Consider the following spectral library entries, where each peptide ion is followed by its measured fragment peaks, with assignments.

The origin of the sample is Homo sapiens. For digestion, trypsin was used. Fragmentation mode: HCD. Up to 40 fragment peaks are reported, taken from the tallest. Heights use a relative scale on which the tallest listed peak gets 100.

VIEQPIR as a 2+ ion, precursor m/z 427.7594
101.072   6% "imm. Q";
120.081   5%;
126.092   3%;
129.066   5%;
129.103   15%;
130.087   4%;
136.076   4%;
137.035   4%;
147.113   8%;
160.043   8%;
175.119   16% "y1";
178.053   100%;
185.165   38% "a2";
203.128   4%;
204.490   3%;
204.502   5%;
213.160   11% "b2";
217.105   13%;
225.110   4%;
249.077   9%;
265.960   3%;
288.203   5% "y2";
302.212   4%;
307.187   15%;
330.963   3%;
343.162   6%;
347.183   8%;
368.229   4% "y3-NH3";
385.256   12% "y3";
408.900   16%;
410.902   17%;
412.882   8%;
413.878   4%;
417.248   4%;
513.316   11% "y4";
516.314   5%;
613.368   28%;
642.358   56% "y5";
658.417   4%;
755.445   9% "y6"
Estimated probability: 0.99

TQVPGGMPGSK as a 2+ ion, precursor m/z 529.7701
101.072   2% "imm. Q";
119.082   15%;
129.103   5% "y1-H2O";
147.113   3% "y1";
155.082   2% "int. PG";
158.027   2%;
160.043   2%;
175.119   3%;
178.054   7%;
186.088   2%;
195.077   10%;
195.087   2%;
202.119   4% "a2";
204.334   2%;
204.344   5%;
212.104   5% "b2-H2O";
213.088   2% "b2-NH3";
230.114   100% "b2";
244.064   13%;
302.215   3%;
318.045   12%;
329.182   12% "b3";
335.074   9%;
343.144   5% "int. PGGM";
365.681   11% "y8++";
370.209   2% "y4-H2O";
377.064   2%;
385.695   3%;
388.219   37% "y4";
415.217   2% "y9++";
423.643   2%;
427.048   3%;
576.284   3% "y6";
602.260   2%;
633.301   6% "y7";
712.351   4% "y8-H2O";
730.280   3%;
730.356   77% "y8";
770.381   4%;
829.424   17% "y9"
Estimated probability: 0.99

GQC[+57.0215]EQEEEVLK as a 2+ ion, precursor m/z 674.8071
129.066   13%;
129.103   18% "y1-H2O";
133.043   16% "imm. C(cam)";
147.113   34% "y1";
160.043   18%;
168.533   30%;
168.542   15%;
169.061   36% "b2-NH3";
175.119   18%;
176.020   11%;
178.053   100%;
186.088   43% "b2";
204.789   25%;
204.801   15%;
210.025   30%;
212.021   15%;
212.042   11%;
256.130   11%;
256.166   15%;
290.081   17%;
302.210   20%;
359.264   13% "y3";
363.166   22%;
381.178   47%;
399.189   12%;
497.757   30%;
544.240   12%;
571.273   12%;
573.263   13% "y9-H2O++";
582.267   30% "y9++";
617.353   16% "y5";
666.346   12%;
746.394   28% "y6";
805.269   17%;
857.422   12% "y7-NH3";
874.457   34% "y7";
899.497   17%;
994.507   27%;
1003.498   25% "y8";
1163.522   64% "y9"
Estimated probability: 0.99